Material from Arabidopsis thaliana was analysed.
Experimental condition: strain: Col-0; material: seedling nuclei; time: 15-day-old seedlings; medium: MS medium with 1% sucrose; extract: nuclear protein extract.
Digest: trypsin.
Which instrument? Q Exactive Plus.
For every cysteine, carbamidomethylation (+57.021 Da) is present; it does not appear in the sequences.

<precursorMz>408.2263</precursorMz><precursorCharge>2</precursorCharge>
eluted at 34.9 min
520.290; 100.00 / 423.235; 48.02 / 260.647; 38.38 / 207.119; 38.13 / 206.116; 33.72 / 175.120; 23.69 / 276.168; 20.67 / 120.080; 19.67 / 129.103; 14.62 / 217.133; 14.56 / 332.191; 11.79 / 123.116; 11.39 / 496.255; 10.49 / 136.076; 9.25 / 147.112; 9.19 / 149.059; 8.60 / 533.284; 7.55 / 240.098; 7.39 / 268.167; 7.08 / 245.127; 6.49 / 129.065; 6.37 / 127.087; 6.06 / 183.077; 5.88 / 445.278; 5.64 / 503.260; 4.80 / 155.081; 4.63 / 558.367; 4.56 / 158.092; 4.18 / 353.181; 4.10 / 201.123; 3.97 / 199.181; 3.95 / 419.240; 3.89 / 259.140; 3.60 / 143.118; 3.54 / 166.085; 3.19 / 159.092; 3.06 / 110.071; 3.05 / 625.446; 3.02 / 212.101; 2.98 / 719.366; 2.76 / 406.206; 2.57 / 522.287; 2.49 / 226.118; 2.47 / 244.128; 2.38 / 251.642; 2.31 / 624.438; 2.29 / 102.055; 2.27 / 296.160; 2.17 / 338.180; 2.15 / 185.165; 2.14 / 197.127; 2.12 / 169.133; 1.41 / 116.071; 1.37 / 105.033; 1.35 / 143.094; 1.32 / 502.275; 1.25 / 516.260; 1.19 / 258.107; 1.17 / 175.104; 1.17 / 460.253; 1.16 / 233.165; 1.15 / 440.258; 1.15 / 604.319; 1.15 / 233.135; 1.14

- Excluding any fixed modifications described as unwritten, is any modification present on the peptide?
  Yes; cyclisation to pyroglutamate on the N-terminus.

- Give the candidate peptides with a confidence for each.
  1. (-17.03)-QAIPFTR, almost certain

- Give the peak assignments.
  y1 = 175.120, y2 = 276.168, y3 = 423.235, y4 = 520.290, y4^2 = 260.647, b2 = 183.077, b3 = 296.160, y1-NH3 = 158.092, y2-NH3 = 259.140, y3-NH3 = 406.206, y4-H2O = 502.275, y4-NH3 = 503.260, y4-H2O^2 = 251.642, a2 = 155.081, a3 = 268.167, internal PF-CO = 217.133, internal PF = 245.127, imm. F = 120.080

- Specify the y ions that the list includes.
  y1, y2, y3 and y4.

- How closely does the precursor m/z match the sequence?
  Calculated m/z: 408.2241; error: +5.3 ppm.

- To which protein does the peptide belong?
  Large ribosomal subunit protein uL22z (RPL17A, Q93VI3), residues 56 to 62; the same sequence is also encoded elsewhere (other genes: 3).